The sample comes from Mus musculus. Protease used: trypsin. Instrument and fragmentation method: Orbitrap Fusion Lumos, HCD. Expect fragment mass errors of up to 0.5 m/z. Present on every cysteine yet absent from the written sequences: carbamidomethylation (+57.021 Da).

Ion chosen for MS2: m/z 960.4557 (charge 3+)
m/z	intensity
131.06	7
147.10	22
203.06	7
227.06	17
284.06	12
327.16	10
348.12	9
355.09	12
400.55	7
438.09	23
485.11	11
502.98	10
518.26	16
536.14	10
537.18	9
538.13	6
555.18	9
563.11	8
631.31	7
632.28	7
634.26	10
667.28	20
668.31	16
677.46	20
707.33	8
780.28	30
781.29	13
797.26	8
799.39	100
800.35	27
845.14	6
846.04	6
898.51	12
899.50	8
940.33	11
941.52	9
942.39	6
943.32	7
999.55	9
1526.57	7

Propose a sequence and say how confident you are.
(pyro)-QSLSHMLCDDQDLPEGATVPALGLSNK, probability 0.99

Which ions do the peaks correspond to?
147.10: y1
131.06: y2(2+)
348.12: y3
518.26: y5
631.31: y6
799.39: y8
898.51: y9
999.55: y10
677.46: y14(2+)
536.14: b5
667.28: b6
780.28: b7
940.33: b8
707.33: b12(2+)
1526.57: b13
284.06: a3
781.29: b7+i
800.35: y8+i
899.50: y9+i

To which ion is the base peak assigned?
You are looking at y8 at m/z 799.39, which corresponds to the last 8 residues (PALGLSNK), charge 1+.

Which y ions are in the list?
y1, y2, y3, y5, y6, y8, y9, y10 and y14.

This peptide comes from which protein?
Elongator complex protein 2 (Elp2, Q91WG4), residues 482 to 508.

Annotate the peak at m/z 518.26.
The m/z 518.26 peak is y5, meaning the last 5 residues (GLSNK), charge 1+.